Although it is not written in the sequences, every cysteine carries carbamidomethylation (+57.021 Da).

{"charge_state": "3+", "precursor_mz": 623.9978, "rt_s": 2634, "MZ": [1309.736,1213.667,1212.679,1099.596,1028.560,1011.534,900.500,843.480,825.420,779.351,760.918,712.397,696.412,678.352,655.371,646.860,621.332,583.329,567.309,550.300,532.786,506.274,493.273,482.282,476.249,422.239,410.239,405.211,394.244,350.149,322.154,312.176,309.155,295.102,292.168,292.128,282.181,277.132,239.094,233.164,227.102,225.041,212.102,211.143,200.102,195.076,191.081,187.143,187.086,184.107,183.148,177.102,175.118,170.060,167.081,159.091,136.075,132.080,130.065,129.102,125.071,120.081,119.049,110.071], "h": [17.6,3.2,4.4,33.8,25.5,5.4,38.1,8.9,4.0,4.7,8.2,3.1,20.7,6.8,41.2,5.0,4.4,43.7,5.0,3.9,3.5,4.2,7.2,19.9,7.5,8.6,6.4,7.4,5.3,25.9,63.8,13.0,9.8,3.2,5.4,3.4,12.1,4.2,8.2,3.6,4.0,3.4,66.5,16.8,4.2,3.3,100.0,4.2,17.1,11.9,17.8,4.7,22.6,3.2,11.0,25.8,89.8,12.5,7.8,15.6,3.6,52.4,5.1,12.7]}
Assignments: 110.071 -> immonium H, 120.081 -> immonium F, 136.075 -> immonium Y, 159.091 -> immonium W, 175.118 -> y1, 183.148 -> int(PL-CO), 184.107 -> int(PN-CO), 200.102 -> int(AQ), 211.143 -> int(PL), 212.102 -> int(PN), 282.181 -> int(PLA), 292.168 -> y5^2+, 309.155 -> int(PNP), 312.176 -> y2, 322.154 -> a2, 350.149 -> b2, 410.239 -> int(PLAQ), 422.239 -> y7^2+, 482.282 -> y4, 493.273 -> int(PNPLA), 506.274 -> y9-NH3^2+, 550.300 -> y10^2+, 583.329 -> y5, 621.332 -> int(PNPLAQ), 646.860 -> y12-NH3^2+, 655.371 -> y12^2+, 696.412 -> y6, 712.397 -> y13^2+, 760.918 -> y14^2+, 843.480 -> y7, 900.500 -> y8, 1011.534 -> y9-NH3, 1028.560 -> y9, 1099.596 -> y10, 1212.679 -> y11, 1309.736 -> y12
Match: YWPNPLAQGFITGIHR
Confidence: very strong, 99%
Elemental formula: C89H128N24O21 | Mass error: +1.6 ppm | Cleavages seen: 13 of 15 | From protein: Receptor activity-modifying protein 3 (RAMP3, O60896) | Taxon: Homo sapiens | Neutral mass: 1868.972 Da | Stretches of unproven order: Y1-W2, G13-I14

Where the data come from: The analysed material came from Homo sapiens. The sample: material: urine; clinical group: healthy; extract: protein fraction (ultrafiltration retentate, digested); fraction: fraction 7-9; method: LC-MS/MS, Q Exactive. Note that fragmentation was by HCD.